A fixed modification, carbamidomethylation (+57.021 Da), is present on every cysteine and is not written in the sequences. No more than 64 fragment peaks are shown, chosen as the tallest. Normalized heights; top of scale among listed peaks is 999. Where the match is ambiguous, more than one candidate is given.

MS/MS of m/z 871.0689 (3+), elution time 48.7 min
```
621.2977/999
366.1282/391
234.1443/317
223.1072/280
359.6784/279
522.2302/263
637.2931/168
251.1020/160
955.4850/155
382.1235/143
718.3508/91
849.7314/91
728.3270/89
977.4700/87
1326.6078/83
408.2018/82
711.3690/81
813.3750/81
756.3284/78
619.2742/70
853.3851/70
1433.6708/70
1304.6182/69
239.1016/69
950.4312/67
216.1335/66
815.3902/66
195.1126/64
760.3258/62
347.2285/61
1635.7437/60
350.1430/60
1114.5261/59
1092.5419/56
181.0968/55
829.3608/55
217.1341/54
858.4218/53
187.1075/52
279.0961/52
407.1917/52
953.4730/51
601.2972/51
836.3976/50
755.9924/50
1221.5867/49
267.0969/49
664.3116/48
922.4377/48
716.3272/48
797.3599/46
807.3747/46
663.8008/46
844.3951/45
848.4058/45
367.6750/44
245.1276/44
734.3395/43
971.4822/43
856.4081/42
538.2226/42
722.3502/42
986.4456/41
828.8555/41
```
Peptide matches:
- RSYDVPPPPM(+15.99)EPDHPFYSNISK and a sodium ion in place of a proton (+21.982 Da), position not fixed by the fragments: likely, 80%
- another sequence or form: long shot, 20%
Assignments: 234.1443 is y(2) | 347.2285 is y(3) | 711.3690 is y(6) | 955.4850 is y(8) | 1092.5419 is y(9) | 1326.6078 is y(11) | 663.8008 is y(11)++ | 728.3270 is y(12)++ | 522.2302 is b(4) | 621.2977 is b(5) | 718.3508 is b(6) | 359.6784 is b(6)++ | 408.2018 is b(7)++ | 760.3258 is b(13)++ | 828.8555 is b(14)++ | 216.1335 is y(2)-H2O | 1635.7437 is y(14)-CH4SO | 1221.5867 is b(11)-CH4SO | 849.7314 is p-CH4SO+++ | 195.1126 is internal PP | 217.1341 is internal PF-CO | 223.1072 is internal SY-CO | 245.1276 is internal PF | 251.1020 is internal SY | 279.0961 is internal YD | 366.1282 is internal SYD | 722.3502 is internal PFYSNI | 829.3608 is b(14)++ isotope

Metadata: Species: Homo sapiens. Conditions of this sample: strain: A549; material: cells; extract: PGAM1 immunoprecipitate, in-gel digest. Enzyme: trypsin. Fragmentation was carried out by HCD, with Q Exactive HF as the instrument.